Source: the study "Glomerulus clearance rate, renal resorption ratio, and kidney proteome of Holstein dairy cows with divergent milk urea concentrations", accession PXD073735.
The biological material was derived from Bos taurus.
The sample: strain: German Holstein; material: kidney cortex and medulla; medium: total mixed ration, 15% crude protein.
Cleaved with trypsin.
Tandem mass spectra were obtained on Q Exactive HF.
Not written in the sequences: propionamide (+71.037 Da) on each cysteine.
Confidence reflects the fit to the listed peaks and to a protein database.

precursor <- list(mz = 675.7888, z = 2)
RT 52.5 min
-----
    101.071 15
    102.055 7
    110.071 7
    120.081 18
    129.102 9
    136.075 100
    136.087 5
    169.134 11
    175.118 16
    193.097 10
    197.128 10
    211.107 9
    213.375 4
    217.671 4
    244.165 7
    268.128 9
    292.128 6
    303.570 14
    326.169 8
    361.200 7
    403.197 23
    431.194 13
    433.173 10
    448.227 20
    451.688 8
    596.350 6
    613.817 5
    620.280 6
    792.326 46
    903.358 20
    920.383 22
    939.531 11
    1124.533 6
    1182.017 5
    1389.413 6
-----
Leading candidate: LN(-nh3)GYQDGGDSWR
How sure: likely
Interpreted peaks:
  136.075 imm(Y)
  792.326 y7
  403.197 a4
  920.383 y8
  903.358 b9
  448.227 y3
  175.118 y1
  101.071 imm(Q)
  431.194 b4
  193.097 b2-H2O
  268.128 b3
  211.107 b2
  451.688 y8-H2O²⁺
  361.200 y2
  620.280 y5
  292.128 int YQ